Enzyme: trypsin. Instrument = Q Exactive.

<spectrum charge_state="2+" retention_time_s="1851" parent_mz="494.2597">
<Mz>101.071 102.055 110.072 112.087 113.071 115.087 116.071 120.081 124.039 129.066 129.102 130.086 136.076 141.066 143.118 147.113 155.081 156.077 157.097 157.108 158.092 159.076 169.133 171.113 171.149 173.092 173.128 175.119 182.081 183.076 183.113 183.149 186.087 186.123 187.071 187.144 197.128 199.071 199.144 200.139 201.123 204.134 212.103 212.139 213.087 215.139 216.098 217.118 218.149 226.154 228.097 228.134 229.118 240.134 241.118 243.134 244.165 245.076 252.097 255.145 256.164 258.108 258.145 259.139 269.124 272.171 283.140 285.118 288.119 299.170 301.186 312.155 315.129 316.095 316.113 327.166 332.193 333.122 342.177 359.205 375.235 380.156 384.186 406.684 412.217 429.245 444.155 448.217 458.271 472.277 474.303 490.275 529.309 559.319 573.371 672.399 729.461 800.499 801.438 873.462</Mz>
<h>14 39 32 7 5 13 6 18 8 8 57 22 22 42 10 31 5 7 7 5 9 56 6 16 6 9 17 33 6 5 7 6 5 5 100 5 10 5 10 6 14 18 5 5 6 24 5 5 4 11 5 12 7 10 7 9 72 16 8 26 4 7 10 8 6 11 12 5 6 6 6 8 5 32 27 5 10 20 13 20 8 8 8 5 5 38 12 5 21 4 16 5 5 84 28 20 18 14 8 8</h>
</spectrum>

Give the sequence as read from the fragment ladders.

Neutral precursor mass: 986.505 Da, from m/z 494.2597 at charge 2+.

y series, C-terminal residue first, counted from water plus a proton (19.018):
y1 175.119: +156.101 = R
y2 272.171: +97.052 = P
y3 359.205: +87.034 = S
y4 458.271: +99.066 = V
y5 559.319: +101.048 = T
y6 672.399: +113.080 = L/I
y7 801.438: +129.039 = E
Subtract the last y ion from the whole peptide (MH+): 186.07 = perhaps W, or A + D, or E + G (order unknown)

b ladder (N-terminus first), start = proton (1.007):
b ion 187.071: +186.064 = perhaps W, or A + D, or E + G (order unknown)
b ion 316.113: +129.042 = E

Putting the steps together: {186.064}ELTVSPR. This is not a full sequence. Each L may be isoleucine.

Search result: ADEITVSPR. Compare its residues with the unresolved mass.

186.064: AD, 186.064 by calculation
Total: 986.503 Da calculated, 986.505 Da from the precursor.

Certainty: almost certain
Ion assignments:
* 187.071 = b2
* 559.319 = y5
* 159.076 = a2
* 102.055 = immonium E
* 175.119 = y1
* 316.113 = b3
* 255.145 = y2-NH3
* 458.271 = y4
* 359.205 = y3
* 672.399 = y6
* 342.177 = y3-NH3
* 272.171 = y2
* 158.092 = y1-NH3
* 801.438 = y7
* 112.087 = immonium R-NH3
* 288.119 = a3
* 157.108 = y1-H2O